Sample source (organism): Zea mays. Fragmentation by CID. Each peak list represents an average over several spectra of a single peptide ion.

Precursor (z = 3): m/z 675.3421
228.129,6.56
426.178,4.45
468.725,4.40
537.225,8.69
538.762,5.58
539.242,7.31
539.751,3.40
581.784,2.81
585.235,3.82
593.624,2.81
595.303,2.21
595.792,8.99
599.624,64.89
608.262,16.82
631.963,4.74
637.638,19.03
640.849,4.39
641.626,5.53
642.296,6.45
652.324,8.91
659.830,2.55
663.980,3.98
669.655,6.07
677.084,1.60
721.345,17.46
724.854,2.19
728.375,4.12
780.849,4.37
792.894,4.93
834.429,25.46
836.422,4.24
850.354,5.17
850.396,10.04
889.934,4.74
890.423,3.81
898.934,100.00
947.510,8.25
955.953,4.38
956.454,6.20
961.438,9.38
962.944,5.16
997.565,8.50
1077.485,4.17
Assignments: 228.129: b2, 537.225: y5, 539.242: b9^2, 539.751: b9^2 13C, 585.235: int PDEDK, 595.792: b10^2, 599.624: y16^3, 608.262: y6, 637.638: y17^3, 652.324: b11^2, 669.655: parent-17^3, 721.345: y7, 728.375: y13^2, 792.894: y14^2, 834.429: y8, 889.934: y16-18^2, 890.423: y16-17^2, 898.934: y16^2, 947.510: y9, 955.953: y17^2, 956.454: y17^2 13C, 1077.485: b9
Peptide call: LNPDEDKQHILLAGMSDK
Confidence in the match: 0.99
Other contenders: nothing close
PTMs: none; Chemical formula: C86H142N24O30S; Bond coverage: 9 of 17; Stretches of unproven order: P3-D4, D6-H9, G14-K18